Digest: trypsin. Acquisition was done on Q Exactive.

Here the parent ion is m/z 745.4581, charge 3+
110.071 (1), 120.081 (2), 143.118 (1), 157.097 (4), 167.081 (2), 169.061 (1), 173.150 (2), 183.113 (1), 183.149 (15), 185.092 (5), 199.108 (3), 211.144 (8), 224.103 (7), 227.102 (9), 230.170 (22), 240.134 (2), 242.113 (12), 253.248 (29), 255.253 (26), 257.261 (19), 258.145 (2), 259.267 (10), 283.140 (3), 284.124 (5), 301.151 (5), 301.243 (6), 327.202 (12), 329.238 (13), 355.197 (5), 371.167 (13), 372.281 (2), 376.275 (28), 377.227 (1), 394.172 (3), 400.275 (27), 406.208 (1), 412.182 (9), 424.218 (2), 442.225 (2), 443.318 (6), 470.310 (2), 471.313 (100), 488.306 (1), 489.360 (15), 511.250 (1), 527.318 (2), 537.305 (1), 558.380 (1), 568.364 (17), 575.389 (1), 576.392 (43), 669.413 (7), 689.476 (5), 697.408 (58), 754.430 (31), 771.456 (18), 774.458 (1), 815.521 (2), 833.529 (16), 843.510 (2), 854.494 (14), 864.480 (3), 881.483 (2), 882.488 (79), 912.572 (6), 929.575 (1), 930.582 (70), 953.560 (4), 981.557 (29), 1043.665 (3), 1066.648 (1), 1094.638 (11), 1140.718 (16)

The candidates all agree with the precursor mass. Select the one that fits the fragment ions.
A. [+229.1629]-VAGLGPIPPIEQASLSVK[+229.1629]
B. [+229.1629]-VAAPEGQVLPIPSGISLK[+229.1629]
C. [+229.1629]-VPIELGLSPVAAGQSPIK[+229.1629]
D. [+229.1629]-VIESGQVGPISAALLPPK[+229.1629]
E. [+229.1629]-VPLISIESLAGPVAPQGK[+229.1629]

B fits best. The b and y ions that match come to 5 for A, 18 for B, 5 for C, 3 for D and 4 for E.

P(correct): 99%
Annotation: 157.097 is int PS-CO; 167.081 is int PS-H2O; 183.149 is int LP-CO; 185.092 is int PS; 199.108 is int PE-CO; 211.144 is int LP; 224.103 is int PSG-H2O; 227.102 is int PE; 230.170 is tag ion; 240.134 is int AAP; 242.113 is int PSG; 258.145 is int SGI; 284.124 is int PEG; 301.243 is a1+; 329.238 is b1+; 355.197 is int IPSG; 372.281 is a2+; 376.275 is y1+; 400.275 is b2+; 412.182 is int PEGQ; 443.318 is a3+; 471.313 is b3+; 489.360 is y2+; 511.250 is int PEGQV; 558.380 is y3-H2O+; 568.364 is b4+; 576.392 is y3+; 669.413 is a5+; 689.476 is y4+; 697.408 is b5+; 754.430 is b6+; 815.521 is y6-H2O+; 833.529 is y6+; 854.494 is a7+; 864.480 is b7-H2O+; 882.488 is b7+; 912.572 is y7-H2O+; 930.582 is y7+; 953.560 is y17++; 981.557 is b8+; 1043.665 is y8+; 1066.648 is a9+; 1094.638 is b9+; 1140.718 is y9+